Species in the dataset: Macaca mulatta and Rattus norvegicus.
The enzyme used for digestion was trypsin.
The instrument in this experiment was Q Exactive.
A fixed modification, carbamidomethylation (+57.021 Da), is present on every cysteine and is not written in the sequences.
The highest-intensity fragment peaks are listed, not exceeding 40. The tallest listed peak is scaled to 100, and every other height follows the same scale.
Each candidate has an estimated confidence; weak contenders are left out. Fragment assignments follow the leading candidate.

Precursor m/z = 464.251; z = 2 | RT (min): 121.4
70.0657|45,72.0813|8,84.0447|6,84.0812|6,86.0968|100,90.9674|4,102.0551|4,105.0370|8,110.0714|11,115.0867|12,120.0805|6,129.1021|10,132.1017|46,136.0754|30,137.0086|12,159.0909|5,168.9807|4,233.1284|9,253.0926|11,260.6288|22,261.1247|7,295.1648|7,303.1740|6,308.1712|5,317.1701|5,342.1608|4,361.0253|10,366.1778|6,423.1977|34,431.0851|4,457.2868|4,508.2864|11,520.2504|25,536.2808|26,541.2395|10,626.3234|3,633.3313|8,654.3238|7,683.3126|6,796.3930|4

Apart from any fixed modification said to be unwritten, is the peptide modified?
No, none to report.

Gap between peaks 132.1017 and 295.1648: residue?
The distance between the peaks is 163.0631, which fits the residue mass of tyrosine (Y), 163.0633.

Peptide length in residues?
It has 8 residues.

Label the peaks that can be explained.
imm(P) at 70.0657, imm(L/I) at 86.0968, imm(H) at 110.0714, y1 at 132.1017, imm(Y) at 136.0754, internal PY-CO at 233.1284, internal HD at 253.0926, internal PY at 261.1247, y2 at 295.1648, b3 at 308.1712, b6 2+ at 317.1701, internal LHD at 366.1778, b4 at 423.1977, a5 at 508.2864, b5 at 536.2808, b6 at 633.3313, b7 at 796.3930

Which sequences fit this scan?
GLHDIPYL [0.98]

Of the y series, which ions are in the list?
y1 and y2.

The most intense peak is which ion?
Peak m/z 86.0968 -> imm(L/I): the immonium ion of leucine or isoleucine.